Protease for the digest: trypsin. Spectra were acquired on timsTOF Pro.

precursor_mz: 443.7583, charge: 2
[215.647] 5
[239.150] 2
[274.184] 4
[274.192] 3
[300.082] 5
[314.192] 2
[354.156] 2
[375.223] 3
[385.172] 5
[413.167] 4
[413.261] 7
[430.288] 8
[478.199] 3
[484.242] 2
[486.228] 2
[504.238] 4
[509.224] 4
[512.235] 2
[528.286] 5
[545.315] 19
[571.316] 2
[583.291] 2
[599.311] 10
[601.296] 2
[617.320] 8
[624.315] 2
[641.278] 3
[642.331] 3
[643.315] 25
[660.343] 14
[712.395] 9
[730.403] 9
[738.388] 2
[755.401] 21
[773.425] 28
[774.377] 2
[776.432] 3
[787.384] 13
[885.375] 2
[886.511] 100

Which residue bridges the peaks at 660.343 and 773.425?
The gap comes to 113.082. The residue that fits is leucine or isoleucine (L/I), residue mass 113.084.

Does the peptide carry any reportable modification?
No, nothing to report.

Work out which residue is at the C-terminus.
Arginine (R)

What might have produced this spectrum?
ILDDVRR
Conf.: 0.99

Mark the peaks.
430.288 -> y3, 545.315 -> y4, 660.343 -> y5, 773.425 -> y6, 712.395 -> b6, 314.192 -> y2-NH3, 413.261 -> y3-NH3, 528.286 -> y4-NH3, 642.331 -> y5-H2O, 643.315 -> y5-NH3, 886.511 -> parent, 486.228 -> DDVR internal